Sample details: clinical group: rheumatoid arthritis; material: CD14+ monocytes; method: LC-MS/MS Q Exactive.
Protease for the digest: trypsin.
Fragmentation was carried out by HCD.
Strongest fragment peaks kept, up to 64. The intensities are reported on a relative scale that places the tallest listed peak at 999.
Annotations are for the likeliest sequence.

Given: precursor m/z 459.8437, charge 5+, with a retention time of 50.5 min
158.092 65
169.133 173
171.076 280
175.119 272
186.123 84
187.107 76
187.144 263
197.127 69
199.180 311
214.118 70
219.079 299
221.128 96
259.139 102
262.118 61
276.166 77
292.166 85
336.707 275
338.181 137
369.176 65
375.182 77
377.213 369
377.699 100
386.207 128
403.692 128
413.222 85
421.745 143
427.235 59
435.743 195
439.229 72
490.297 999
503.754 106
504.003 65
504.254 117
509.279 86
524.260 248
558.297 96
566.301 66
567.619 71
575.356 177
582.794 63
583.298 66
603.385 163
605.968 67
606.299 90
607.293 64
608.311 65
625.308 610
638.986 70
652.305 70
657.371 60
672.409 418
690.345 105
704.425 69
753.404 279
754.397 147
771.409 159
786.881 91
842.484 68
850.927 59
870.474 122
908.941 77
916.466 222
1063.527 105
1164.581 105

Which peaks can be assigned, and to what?
175.12: y1+, 338.18: y2+, 524.26: y3+, 625.31: y4+, 753.40: y5+, 916.47: y6+, 1063.53: y7+, 1164.58: y8+, 582.79: y8++, 786.88: y12++, 850.93: y13++, 567.62: y13+++, 605.97: y14+++, 638.99: y15+++, 690.35: y17+++, 158.09: y1-NH3+, 607.29: y4-H2O+, 199.18: a2+, 369.18: int(GPVD), 583.30: y8++ 13C, 606.30: y14+++ 13C

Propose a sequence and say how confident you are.
1) LLGPVDKGHDVTFYKTWYR (prob. 99%)

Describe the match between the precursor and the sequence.
The theoretical value, m/z 459.8442, yields a relative error of -1.2 ppm.